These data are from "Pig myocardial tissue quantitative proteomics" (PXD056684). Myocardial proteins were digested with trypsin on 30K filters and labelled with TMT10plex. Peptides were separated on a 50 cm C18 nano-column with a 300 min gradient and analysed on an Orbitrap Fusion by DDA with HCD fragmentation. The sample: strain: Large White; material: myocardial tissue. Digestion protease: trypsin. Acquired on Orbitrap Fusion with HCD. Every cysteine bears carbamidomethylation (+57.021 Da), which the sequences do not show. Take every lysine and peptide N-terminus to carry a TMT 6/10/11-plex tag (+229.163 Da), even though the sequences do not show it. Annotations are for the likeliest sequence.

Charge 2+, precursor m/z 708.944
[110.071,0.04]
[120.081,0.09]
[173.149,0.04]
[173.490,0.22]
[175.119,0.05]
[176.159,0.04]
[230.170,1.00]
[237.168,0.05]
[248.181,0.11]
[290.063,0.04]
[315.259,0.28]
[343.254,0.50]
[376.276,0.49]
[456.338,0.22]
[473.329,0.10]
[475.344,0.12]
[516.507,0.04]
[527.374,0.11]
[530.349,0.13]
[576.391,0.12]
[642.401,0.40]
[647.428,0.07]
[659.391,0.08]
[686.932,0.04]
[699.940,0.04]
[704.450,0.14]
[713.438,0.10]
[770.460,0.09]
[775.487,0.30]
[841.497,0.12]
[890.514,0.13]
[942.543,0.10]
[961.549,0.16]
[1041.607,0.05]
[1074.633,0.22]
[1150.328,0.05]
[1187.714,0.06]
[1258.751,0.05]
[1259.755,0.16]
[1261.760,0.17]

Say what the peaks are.
376.276 y1, 475.344 y2, 576.391 y3, 647.428 y4, 704.450 y5, 775.487 y6, 890.514 y7, 961.549 y8, 1074.633 y9, 343.254 b1, 456.338 b2, 527.374 b3, 642.401 b4, 713.438 b5, 770.460 b6, 841.497 b7, 942.543 b8, 1041.607 b9, 315.259 a1, 699.940 p-H2O 2+, 230.170 cleaved tag

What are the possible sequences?
* IIADAGATVK (0.99)

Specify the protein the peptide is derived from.
Laminin subunit alpha-2 (A0A8D1EP26), residues 2096 to 2105 (other genes whose proteins hold it: 7).